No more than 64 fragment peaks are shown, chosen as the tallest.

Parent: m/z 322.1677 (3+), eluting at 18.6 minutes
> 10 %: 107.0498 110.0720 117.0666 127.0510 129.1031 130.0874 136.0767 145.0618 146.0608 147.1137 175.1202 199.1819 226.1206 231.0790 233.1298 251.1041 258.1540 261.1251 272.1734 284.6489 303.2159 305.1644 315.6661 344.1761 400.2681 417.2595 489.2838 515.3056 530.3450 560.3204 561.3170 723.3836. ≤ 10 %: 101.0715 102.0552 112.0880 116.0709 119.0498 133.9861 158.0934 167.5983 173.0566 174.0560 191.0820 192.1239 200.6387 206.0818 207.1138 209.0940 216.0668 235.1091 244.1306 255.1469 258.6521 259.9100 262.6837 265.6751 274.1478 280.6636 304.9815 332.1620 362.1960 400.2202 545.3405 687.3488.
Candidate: GSPYAADKR (0.99)
Calculated mass: 963.4774 Da
Precursor error: +4.0 ppm
Explained intensity: 34%
Bond coverage: 6 of 8
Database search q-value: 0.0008
What each peak is:
175.1202 y1
303.2159 y2
489.2838 y4
560.3204 y5
280.6636 y5^2
723.3836 y6
362.1960 y6^2
145.0618 b2
158.0934 y1-17
127.0510 b2-18
117.0666 a2
332.1620 internal-PYA
112.0880 R-17 immonium
136.0767 Y immonium

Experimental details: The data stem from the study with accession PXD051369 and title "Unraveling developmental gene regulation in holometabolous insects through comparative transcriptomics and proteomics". The sample was sourced from Bombyx mori. Sample conditions: material: whole animal; time: egg, freshly laid (white); stage: egg. Enzyme used for proteolysis: trypsin. Measured on Orbitrap Exploris 480 (HCD).